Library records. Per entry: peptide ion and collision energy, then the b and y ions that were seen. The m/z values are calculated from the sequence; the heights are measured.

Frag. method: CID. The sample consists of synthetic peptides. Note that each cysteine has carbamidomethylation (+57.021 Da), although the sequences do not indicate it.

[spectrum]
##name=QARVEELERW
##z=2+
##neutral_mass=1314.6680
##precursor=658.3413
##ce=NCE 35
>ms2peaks
200.103 <0.004> (b2);
205.097 <0.060> (y1);
356.204 <0.054> (b3);
357.182 <0.012> (b6++);
361.198 <0.329> (y2);
431.209 <0.005> (y6++);
455.272 <0.048> (b4);
478.246 <0.011> (b8++);
480.743 <0.028> (y7++);
490.241 <0.047> (y3);
556.296 <1.000> (b9++);
558.793 <0.125> (y8++);
584.315 <0.310> (b5);
594.312 <0.090> (y9++);
603.325 <0.524> (y4);
713.358 <0.427> (b6);
732.367 <0.321> (y5);
826.442 <0.155> (b7);
861.410 <0.198> (y6);
955.484 <0.485> (b8);
960.479 <0.203> (y7);
1111.585 <0.017> (b9);
1116.580 <0.004> (y8)

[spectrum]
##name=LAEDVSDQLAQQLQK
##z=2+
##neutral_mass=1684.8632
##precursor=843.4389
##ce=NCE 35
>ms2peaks
275.171 <0.093> (y2);
314.171 <0.023> (b3);
388.255 <0.175> (y3);
414.751 <0.007> (y7++);
429.198 <0.119> (b4);
516.314 <0.455> (y4);
528.266 <0.227> (b5);
536.293 <0.013> (y9++);
615.298 <0.083> (b6);
629.344 <0.010> (y11++);
644.373 <0.595> (y5);
686.857 <0.018> (y12++);
715.410 <0.897> (y6);
730.325 <0.219> (b7);
751.378 <0.130> (y13++);
786.897 <0.214> (y14++);
828.494 <0.433> (y7);
858.384 <0.165> (b8);
956.552 <0.303> (y8);
971.468 <0.505> (b9);
1042.505 <0.444> (b10);
1071.579 <0.361> (y9);
1158.611 <1.000> (y10);
1170.564 <0.530> (b11);
1257.680 <0.175> (y11);
1298.622 <0.389> (b12);
1372.707 <0.112> (y12);
1411.706 <0.426> (b13);
1501.749 <0.036> (y13);
1539.765 <0.443> (b14)

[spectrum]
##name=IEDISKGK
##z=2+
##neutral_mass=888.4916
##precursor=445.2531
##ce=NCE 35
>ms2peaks
147.113 <0.088> (y1);
204.134 <0.039> (y2);
210.134 <0.008> (y4++);
243.134 <0.338> (b2);
324.190 <0.026> (y6++);
332.229 <0.039> (y3);
358.161 <0.189> (b3);
372.200 <0.045> (b7++);
388.711 <0.189> (y7++);
419.261 <0.179> (y4);
471.245 <0.032> (b4);
532.345 <0.149> (y5);
558.277 <0.039> (b5);
647.372 <1.000> (y6);
686.372 <0.021> (b6);
743.393 <0.108> (b7);
776.415 <0.177> (y7)

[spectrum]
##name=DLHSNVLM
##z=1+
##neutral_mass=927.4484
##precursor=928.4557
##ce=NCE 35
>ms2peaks
263.142 <0.001> (y2);
362.211 <0.004> (y3);
366.177 <0.058> (b3);
453.209 <0.055> (b4);
476.254 <0.003> (y4);
563.286 <0.011> (y5);
567.252 <0.110> (b5);
666.321 <1.000> (b6);
700.345 <0.201> (y6);
779.405 <0.813> (b7);
813.429 <0.106> (y7)

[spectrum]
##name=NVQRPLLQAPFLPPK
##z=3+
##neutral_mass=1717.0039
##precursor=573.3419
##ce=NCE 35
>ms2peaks
171.113 <0.001> (y3++);
214.119 <0.050> (b2);
244.166 <0.004> (y2);
298.169 <0.002> (b5++);
301.189 <0.002> (y5++);
341.218 <0.073> (y3);
342.177 <0.012> (b3);
349.715 <0.095> (y6++);
354.711 <0.022> (b6++);
385.234 <0.027> (y7++);
411.253 <0.060> (b7++);
449.263 <0.030> (y8++);
454.302 <0.015> (y4);
475.283 <0.170> (b8++);
498.278 <0.011> (b4);
505.805 <0.019> (y9++);
510.801 <0.258> (b9++);
559.327 <0.016> (b10++);
562.347 <0.007> (y10++);
595.331 <0.002> (b5);
601.371 <0.007> (y5);
610.874 <0.011> (y11++);
632.862 <0.012> (b11++);
688.924 <0.178> (y12++);
689.404 <0.178> (b12++);
698.424 <0.237> (y6);
708.415 <0.032> (b6);
737.930 <0.010> (b13++);
752.954 <1.000> (y13++);
769.461 <0.103> (y7);
786.456 <0.009> (b14++);
802.488 <0.021> (y14++);
821.499 <0.033> (b7);
897.519 <0.044> (y8);
949.558 <0.013> (b8);
1010.603 <0.006> (y9);
1020.595 <0.032> (b9);
1220.740 <0.002> (y11)

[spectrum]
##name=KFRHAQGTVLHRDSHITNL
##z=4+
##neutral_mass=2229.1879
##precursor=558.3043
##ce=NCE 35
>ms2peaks
190.448 <0.001> (b4+++);
214.127 <0.002> (b5+++);
246.145 <0.067> (y2);
276.171 <0.005> (b2);
285.169 <0.014> (b4++);
299.171 <0.004> (y5++);
319.170 <0.001> (y8+++);
320.688 <0.013> (b5++);
342.526 <0.003> (b9+++);
342.687 <0.003> (y6++);
347.193 <0.067> (y3);
364.856 <0.002> (y9+++);
380.221 <0.002> (b10+++);
384.717 <0.010> (b6++);
400.201 <0.009> (y7++);
402.551 <0.008> (y10+++);
413.228 <0.009> (b7++);
435.574 <0.001> (y11+++);
460.277 <0.046> (y4);
463.751 <0.016> (b8++);
469.256 <0.008> (y12+++);
477.941 <0.054> (b12+++);
478.251 <0.054> (y8++);
488.264 <0.097> (y13+++);
513.286 <0.034> (b9++);
516.283 <0.044> (b13+++);
545.294 <0.088> (b14+++);
546.781 <0.064> (y9++);
569.331 <0.039> (b4);
569.828 <0.039> (b10++);
590.980 <0.217> (b15+++);
597.336 <0.015> (y5);
600.315 <0.020> (y16+++);
603.323 <0.008> (y10++);
628.675 <0.013> (b16+++);
638.357 <0.019> (b11++);
640.368 <0.013> (b5);
652.349 <0.052> (y17+++);
652.857 <0.035> (y11++);
684.367 <0.033> (y6);
700.372 <0.395> (b18+++);
701.372 <1.000> (y18+++);
703.381 <0.019> (y12++);
716.408 <0.034> (b12++);
731.892 <0.064> (y13++);
768.426 <0.007> (b6);
773.921 <0.052> (b13++);
795.921 <0.008> (y14++);
799.394 <0.014> (y7);
817.437 <0.011> (b14++);
825.448 <0.006> (b7);
831.440 <0.012> (y15++);
885.967 <0.166> (b15++);
926.495 <0.003> (b8);
942.509 <0.008> (b16++);
955.496 <0.004> (y8);
993.032 <0.001> (b17++);
1025.564 <0.004> (b9);
1051.554 <0.001> (y18++);
1092.554 <0.001> (y9);
1138.648 <0.002> (b10);
1205.639 <0.001> (y10);
1275.707 <0.001> (b11);
1304.707 <0.001> (y11)

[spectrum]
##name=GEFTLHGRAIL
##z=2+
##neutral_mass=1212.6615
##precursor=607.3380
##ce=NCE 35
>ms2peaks
187.071 <0.011> (b2);
245.186 <0.011> (y2);
316.223 <0.008> (y3);
333.706 <0.083> (y6++);
334.140 <0.083> (b3);
343.169 <0.001> (b6++);
390.248 <0.043> (y7++);
435.187 <0.077> (b4);
440.772 <0.070> (y8++);
449.730 <0.117> (b8++);
472.324 <0.032> (y4);
485.249 <0.798> (b9++);
514.306 <0.323> (y9++);
529.346 <0.380> (y5);
541.791 <1.000> (b10++);
548.271 <0.036> (b5);
578.827 <0.012> (y10++);
666.405 <0.459> (y6);
685.330 <0.169> (b6);
742.352 <0.020> (b7);
779.489 <0.117> (y7);
880.536 <0.061> (y8);
898.453 <0.029> (b8);
969.490 <0.058> (b9);
1027.605 <0.018> (y9);
1082.574 <0.010> (b10)

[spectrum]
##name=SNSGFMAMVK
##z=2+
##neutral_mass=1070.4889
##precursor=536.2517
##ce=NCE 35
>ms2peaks
202.082 <0.328> (b2);
246.181 <0.138> (y2);
289.114 <0.133> (b3);
290.153 <0.024> (y5++);
346.136 <0.071> (b4);
377.222 <0.181> (y3);
392.198 <0.058> (y7++);
435.714 <0.166> (y8++);
448.259 <0.233> (y4);
493.204 <0.227> (b5);
579.299 <0.406> (y5);
624.245 <0.091> (b6);
695.282 <0.057> (b7);
726.368 <0.279> (y6);
783.389 <0.472> (y7);
826.322 <0.168> (b8);
870.421 <1.000> (y8);
925.391 <0.707> (b9)

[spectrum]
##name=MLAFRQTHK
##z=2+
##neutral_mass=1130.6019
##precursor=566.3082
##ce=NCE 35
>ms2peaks
245.132 <0.160> (b2);
257.143 <0.012> (y4++);
284.172 <0.117> (y2);
310.173 <0.003> (b5++);
316.169 <0.120> (b3);
335.193 <0.013> (y5++);
374.202 <0.013> (b6++);
385.219 <0.083> (y3);
408.727 <0.067> (y6++);
424.726 <0.012> (b7++);
444.246 <0.428> (y7++);
463.237 <0.047> (b4);
493.255 <1.000> (b8++);
500.788 <0.320> (y8++);
513.278 <0.159> (y4);
619.338 <0.101> (b5);
669.379 <0.136> (y5);
747.397 <0.168> (b6);
816.448 <0.166> (y6);
848.445 <0.444> (b7);
887.485 <0.427> (y7);
985.504 <0.852> (b8);
1000.569 <0.044> (y8)